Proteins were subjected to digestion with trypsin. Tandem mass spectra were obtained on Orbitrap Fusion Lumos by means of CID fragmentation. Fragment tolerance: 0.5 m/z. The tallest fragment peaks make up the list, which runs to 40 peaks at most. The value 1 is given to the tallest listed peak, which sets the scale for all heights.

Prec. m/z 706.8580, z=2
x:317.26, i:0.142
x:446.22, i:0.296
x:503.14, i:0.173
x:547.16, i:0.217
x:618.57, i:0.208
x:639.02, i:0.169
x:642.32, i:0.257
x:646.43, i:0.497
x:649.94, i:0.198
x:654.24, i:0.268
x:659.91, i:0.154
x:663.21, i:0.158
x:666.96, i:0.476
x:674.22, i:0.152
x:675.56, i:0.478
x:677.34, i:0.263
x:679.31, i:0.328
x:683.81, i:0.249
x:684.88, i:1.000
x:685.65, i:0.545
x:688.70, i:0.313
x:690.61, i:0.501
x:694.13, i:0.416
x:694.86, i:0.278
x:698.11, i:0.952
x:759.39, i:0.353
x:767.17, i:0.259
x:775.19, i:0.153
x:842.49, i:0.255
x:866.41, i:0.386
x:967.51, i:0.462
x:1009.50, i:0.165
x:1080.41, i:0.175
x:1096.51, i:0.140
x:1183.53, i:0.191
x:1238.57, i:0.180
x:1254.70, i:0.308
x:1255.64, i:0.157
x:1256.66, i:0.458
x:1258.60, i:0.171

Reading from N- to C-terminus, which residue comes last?
R, that is, arginine.

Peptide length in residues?
The peptide has 11 residues.

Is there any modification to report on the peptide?
Yes, a TMT 6/10/11-plex tag on the N-terminus and methylthio (MMTS) blocking on C7.

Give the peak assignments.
{"y6": 654.24, "y8 +VL": 866.41, "y9 +T": 967.51, "y10 +E": 1096.51, "b1 +[TMT6plex]-S": 317.26, "b2 +E": 446.22, "b3 +T": 547.16, "b4 +V": 646.43, "b5 +L": 759.39, "b7 +TC[Methylthio]": 1009.50, "b8 +A": 1080.41, "b10 +TG": 1238.57, "b6-H2O": 842.49, "precursor-H2O 2+": 698.11}

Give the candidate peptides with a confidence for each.
[TMT6plex]-SETVLTC[Methylthio]ATGR, probability 99%